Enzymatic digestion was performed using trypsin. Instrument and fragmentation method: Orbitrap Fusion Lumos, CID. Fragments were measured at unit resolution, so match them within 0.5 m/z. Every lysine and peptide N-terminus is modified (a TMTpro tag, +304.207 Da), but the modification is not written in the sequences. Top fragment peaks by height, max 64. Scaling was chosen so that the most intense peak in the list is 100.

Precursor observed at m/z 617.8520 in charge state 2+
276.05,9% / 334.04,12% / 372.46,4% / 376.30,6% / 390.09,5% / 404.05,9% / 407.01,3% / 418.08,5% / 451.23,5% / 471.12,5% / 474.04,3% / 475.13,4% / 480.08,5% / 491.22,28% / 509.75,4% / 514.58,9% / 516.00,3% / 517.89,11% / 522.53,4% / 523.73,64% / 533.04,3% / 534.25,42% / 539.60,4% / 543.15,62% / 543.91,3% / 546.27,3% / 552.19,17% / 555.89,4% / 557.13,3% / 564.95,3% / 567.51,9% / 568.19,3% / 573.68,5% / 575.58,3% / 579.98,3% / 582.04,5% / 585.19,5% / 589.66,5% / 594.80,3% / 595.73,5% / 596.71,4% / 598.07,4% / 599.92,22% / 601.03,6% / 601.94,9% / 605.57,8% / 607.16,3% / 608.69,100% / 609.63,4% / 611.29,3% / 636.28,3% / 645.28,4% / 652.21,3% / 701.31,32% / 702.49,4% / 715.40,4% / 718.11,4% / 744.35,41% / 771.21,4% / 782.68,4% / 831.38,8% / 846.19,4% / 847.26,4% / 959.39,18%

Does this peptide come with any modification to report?
No modifications to list.

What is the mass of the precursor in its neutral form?
Mass (neutral) 1233.689 Da, computed as (m/z − 1.00728) × 2.

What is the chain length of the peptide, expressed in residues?
Its length is 10 residues.

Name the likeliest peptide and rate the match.
ASAPLSQSGL 0.98

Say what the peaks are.
p-H2O++ (608.69), b3+ (534.25), b5+ (744.35), y7+ (701.31), y5+ (491.22), b7+ (959.39), y4+ (404.05), y3+ (276.05), b6+ (831.38), b1+ (376.30), y7+ M+1 (702.49)